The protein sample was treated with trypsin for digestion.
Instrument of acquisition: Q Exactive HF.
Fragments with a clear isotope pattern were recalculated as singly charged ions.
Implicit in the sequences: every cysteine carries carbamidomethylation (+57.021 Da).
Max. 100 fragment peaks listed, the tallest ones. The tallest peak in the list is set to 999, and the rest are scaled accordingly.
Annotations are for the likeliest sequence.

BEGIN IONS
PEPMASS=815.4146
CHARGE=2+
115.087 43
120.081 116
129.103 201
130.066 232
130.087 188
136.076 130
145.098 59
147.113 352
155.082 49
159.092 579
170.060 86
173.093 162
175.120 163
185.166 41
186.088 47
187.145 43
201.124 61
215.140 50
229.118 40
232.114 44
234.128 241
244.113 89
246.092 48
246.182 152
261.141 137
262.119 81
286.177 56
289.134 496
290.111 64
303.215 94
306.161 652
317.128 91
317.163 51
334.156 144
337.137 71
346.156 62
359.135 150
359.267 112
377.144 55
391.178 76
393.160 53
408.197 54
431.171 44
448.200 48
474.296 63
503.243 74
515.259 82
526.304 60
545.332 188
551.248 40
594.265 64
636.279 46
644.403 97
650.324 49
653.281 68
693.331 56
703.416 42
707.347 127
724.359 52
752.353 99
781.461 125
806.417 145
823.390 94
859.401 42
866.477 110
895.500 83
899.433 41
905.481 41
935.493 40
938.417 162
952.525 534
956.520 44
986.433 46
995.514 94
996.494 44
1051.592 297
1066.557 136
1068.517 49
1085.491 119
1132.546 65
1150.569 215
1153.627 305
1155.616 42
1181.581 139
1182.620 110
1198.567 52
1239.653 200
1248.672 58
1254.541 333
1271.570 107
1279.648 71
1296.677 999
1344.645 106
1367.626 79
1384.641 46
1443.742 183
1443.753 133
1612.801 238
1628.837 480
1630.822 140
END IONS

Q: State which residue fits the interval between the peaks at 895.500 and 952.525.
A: Gap of 57.025 observed, consistent with residue mass 57.021 for glycine (G).

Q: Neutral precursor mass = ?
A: Take the m/z, subtract 1.00728, multiply what remains by 2, and you get 1628.815 Da.

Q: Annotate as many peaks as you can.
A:
mz,ion
120.08,imm F
129.10,y1-H2O
130.09,y1-NH3
147.11,y1
159.09,imm W
201.12,internal DL-CO
229.12,internal DL
246.09,internal GGM
246.18,y2
262.12,internal FGG
306.16,a2
334.16,b2
359.27,y3
391.18,b3
393.16,internal FGGM
408.20,internal VGNH
448.20,b4
474.30,y4
526.30,y10 2+
545.33,y5
636.28,b12 2+
644.40,y6
781.46,y7
806.42,parent-H2O 2+
895.50,y8
935.49,y9-NH3
952.53,y9
986.43,b9
1051.59,y10
1085.49,b10
1182.62,y11
1239.65,y12
1254.54,b12-NH3
1271.57,b12
1279.65,y13-NH3
1296.68,y13
1367.63,b13-NH3
1384.64,b13
1443.74,y14

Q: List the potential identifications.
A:
1. WFGGMVGNHVADLVK	near certain

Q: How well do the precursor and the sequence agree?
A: Calc. m/z 815.4139, error +0.8 ppm.

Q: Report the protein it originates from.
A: F420-dependent glucose-6-phosphate dehydrogenase (fgd3, A0ABY3YWT6), residues 222 to 236.

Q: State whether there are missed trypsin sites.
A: No.

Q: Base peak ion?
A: m/z 1296.677 is identified as y13, representing the last 13 residues (GGMVGNHVADLVK), charge 1+.